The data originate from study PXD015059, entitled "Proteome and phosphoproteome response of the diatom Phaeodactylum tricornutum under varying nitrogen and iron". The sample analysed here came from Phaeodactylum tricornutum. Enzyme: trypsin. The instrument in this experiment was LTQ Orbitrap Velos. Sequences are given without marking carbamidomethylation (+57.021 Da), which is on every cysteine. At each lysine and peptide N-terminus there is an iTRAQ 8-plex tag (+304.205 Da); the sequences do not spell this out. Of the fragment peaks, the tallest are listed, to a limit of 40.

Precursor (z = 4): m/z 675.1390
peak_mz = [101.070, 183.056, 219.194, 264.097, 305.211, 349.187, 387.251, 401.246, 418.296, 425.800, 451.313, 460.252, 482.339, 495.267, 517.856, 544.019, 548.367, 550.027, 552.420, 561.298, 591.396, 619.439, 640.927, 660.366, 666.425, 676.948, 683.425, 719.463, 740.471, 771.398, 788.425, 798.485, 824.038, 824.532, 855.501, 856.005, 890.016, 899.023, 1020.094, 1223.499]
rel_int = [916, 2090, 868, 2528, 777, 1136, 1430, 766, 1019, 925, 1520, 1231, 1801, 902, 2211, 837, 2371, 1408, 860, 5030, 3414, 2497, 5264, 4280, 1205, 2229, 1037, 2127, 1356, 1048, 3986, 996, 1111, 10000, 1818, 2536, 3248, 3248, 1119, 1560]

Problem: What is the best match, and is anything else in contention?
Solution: KLIAFVAQDDSLQVTSTPR (confidence 99%)

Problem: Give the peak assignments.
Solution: 101.070 = imm Q, 305.211 = whole tag, 425.800 = b2^2+, 460.252 = y4, 482.339 = b3^2+, 517.856 = b4^2+, 561.298 = y5, 591.396 = b5^2+, 640.927 = b6^2+, 660.366 = y6, 740.471 = b8^2+, 771.398 = y7-NH3, 788.425 = y7, 855.501 = b10^2+, 856.005 = b10^2+ M+1, 890.016 = b11-H2O^2+, 899.023 = b11^2+

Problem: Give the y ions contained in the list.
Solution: y4, y5, y6 and y7.